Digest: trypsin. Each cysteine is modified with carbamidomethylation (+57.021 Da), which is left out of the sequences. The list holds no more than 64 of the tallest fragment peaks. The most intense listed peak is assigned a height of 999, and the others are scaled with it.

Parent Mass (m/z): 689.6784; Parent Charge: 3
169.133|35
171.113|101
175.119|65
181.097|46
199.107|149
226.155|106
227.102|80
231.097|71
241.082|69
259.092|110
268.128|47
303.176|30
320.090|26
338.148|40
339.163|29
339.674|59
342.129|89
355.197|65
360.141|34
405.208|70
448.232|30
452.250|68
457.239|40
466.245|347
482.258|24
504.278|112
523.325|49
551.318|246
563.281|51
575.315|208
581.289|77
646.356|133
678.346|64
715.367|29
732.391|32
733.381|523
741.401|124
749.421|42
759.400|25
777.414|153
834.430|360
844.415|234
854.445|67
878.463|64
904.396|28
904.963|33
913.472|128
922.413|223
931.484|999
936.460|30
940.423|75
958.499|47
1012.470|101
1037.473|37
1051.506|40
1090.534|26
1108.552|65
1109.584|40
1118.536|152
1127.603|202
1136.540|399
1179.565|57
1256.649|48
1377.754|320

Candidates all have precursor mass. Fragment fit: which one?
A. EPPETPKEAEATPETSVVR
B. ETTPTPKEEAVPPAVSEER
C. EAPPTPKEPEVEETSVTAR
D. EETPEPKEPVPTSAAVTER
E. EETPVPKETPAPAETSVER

EETPEPKEPVPTSAAVTER, choice D.

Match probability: 99%
Assignments:
171.11  internal AV
175.12  y(1)+
181.10  internal TP-H2O
199.11  internal TP
226.16  internal PK
227.10  internal PE
231.10  a(2)+
241.08  b(2)-H2O+
259.09  b(2)+
342.13  b(3)-H2O+
355.20  internal EPK
360.14  b(3)+
405.21  y(3)+
452.25  internal PEPK
457.24  y(9)-H2O++
466.25  y(9)++
482.26  internal PVPTS
504.28  y(4)+
551.32  internal PKEPV
575.32  y(5)+
581.29  internal PEPKE
646.36  y(6)+
678.35  internal PEPKEP
715.37  y(7)-H2O+
732.39  y(14)-H2O++
733.38  y(7)+
741.40  y(14)++
834.43  y(8)+
854.45  y(16)++
904.96  y(17)++
913.47  y(9)-H2O+
922.41  b(8)-H2O+
931.48  y(9)+
940.42  b(8)+
1037.47  b(9)+
1108.55  a(10)+
1109.58  y(11)-H2O+
1118.54  b(10)-H2O+
1127.60  y(11)+
1136.54  b(10)+
1256.65  y(12)+